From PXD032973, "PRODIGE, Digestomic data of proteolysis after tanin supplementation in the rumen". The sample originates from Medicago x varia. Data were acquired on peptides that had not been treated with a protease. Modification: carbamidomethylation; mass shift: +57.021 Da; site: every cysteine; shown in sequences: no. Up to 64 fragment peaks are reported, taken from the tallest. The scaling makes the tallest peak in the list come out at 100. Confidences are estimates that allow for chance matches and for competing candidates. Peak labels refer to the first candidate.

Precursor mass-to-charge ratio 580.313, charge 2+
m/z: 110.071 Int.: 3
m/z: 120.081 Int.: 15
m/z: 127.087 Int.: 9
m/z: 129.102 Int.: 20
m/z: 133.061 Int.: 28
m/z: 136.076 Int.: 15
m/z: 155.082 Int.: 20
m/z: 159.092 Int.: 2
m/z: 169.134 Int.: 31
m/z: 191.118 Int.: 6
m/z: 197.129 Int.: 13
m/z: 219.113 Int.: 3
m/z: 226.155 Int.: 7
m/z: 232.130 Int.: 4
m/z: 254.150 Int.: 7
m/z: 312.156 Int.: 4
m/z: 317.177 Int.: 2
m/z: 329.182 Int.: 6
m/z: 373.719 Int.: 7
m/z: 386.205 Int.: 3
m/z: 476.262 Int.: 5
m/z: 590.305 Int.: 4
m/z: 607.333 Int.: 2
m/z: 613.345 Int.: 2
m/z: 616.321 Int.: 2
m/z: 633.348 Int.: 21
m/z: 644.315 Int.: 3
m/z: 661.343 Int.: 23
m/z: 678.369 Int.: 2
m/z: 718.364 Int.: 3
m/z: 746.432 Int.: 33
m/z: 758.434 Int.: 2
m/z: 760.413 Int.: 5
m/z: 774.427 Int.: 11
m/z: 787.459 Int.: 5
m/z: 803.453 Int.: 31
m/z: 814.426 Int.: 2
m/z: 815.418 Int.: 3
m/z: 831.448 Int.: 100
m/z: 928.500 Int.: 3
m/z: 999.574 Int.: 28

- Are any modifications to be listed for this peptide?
  The answer is no.

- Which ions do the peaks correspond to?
  133.061	y1
232.130	y2
329.182	y3
386.205	y4
219.113	b2
476.262	b4
590.305	b6
661.343	b7
774.427	b8
831.448	b9
928.500	b10
312.156	y3-NH3
644.315	b7-NH3
814.426	b9-NH3
191.118	a2
633.348	a7
746.432	a8
803.453	a9
127.087	internal GP-CO
155.082	internal GP
169.134	internal PV-CO
197.129	internal PV
254.150	internal GPV
120.081	Imm-F

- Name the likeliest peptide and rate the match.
  AFTRGGALGPVN
ID confidence: 99%

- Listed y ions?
  y1, y2, y3 and y4.

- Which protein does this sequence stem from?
  Photosystem I P700 chlorophyll a apoprotein A2 (psaB, A0A109RT23, Medicago sativa), residues 103 to 114; number of other genes with the same peptide: 1.

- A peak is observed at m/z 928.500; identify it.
  The identity of the m/z 928.500 peak is b10: the first 10 residues (AFTRGGALGP), charge 1+.

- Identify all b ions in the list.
  b2, b4, b6, b7, b8, b9 and b10.